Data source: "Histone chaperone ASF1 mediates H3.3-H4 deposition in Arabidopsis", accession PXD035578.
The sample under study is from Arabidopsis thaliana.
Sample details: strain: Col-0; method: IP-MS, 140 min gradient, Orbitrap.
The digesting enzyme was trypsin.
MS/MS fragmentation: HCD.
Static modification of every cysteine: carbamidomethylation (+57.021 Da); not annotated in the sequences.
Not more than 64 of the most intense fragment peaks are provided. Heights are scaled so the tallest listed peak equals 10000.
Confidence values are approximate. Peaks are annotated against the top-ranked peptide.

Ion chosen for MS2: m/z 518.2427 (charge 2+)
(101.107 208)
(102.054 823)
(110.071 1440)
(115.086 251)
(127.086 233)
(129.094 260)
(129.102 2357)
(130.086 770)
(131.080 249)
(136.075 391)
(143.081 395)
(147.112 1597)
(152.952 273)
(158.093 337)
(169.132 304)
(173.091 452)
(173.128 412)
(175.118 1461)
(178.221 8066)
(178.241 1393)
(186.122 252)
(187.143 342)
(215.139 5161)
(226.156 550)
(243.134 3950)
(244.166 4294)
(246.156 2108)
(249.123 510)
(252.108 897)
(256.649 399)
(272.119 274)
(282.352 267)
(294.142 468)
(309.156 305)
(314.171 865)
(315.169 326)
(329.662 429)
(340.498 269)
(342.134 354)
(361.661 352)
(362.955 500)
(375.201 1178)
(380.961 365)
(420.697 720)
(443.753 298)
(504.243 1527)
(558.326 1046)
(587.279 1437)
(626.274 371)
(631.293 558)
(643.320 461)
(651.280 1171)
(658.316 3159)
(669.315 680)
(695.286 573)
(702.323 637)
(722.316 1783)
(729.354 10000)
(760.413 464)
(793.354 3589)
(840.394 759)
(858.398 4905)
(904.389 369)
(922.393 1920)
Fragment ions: 102.05 [E immonium]; 158.09 [y1-NH3]; 175.12 [y1]; 215.14 [a2]; 243.13 [b2]; 246.16 [y2]; 314.17 [b3]; 329.66 [y6-CH4SO++]; 361.66 [y6++]; 375.20 [y3]; 504.24 [y4]; 587.28 [y5-CH4SO]; 651.28 [y5]; 658.32 [y6-CH4SO]; 722.32 [y6]; 729.35 [y7-CH4SO]; 793.35 [y7]; 858.40 [y8-CH4SO]; 904.39 [y8-H2O]; 922.39 [y8]
Likeliest peptide: IEAAM[Oxidation]EEAR
Probability: 0.99
Modifications: oxidation on M5 | Chemical formula: C41H70N12O17S | Theoretical neutral mass: 1034.4703 Da | Intensity explained: 56% | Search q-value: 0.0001 | Observed mass: 1034.471 Da | Stretches of unproven order: none